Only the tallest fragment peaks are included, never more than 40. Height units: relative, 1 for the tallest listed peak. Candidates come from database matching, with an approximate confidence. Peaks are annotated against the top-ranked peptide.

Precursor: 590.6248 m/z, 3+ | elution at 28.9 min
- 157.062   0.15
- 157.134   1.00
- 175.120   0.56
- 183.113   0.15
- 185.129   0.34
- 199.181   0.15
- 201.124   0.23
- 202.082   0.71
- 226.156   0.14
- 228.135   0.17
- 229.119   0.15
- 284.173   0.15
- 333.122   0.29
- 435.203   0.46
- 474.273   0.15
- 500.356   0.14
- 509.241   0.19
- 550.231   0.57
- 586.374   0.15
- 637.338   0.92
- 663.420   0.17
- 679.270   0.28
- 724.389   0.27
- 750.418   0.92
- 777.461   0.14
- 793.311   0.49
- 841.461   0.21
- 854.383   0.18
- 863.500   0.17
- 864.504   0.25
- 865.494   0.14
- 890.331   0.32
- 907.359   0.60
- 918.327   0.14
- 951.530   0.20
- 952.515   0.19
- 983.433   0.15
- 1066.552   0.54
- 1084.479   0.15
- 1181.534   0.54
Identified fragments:
175.120: y1 +R
435.203: y3 +ME
550.231: y4 +D
679.270: y5 +E
793.311: y6 +N
907.359: y7 +N
226.156: b2 +KP
474.273: b4 +TF
637.338: b5 +Y
750.418: b6 +I
863.500: b7 +L
890.331: y7-17
228.135: int(LN)
509.241: int(PTFY)
ID: KPTFYILNNEDMER - very high
Share of listed intensity explained: 46% | Bond coverage: 10 of 13 | Stretches of unproven order: K1-P2, T3-F4, M12-E13
Likely also present: ALSNMAPTEFYEMHK (3+, m/z 590.28): b2 185.129, y2 284.173, y6 854.383, y7 983.433, y8 1084.479, y9 1181.534

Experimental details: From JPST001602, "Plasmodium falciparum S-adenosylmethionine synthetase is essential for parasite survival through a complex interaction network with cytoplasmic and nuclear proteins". Conditions of this sample: organism: Plasmodium falciparum; strain: NF54; extract: streptavidin pull-down of biotinylated proteins; method: nanoLC-MS/MS Orbitrap Exploris 480 DDA positive mode. Proteolysis was carried out with trypsin. Fragmentation was done with HCD.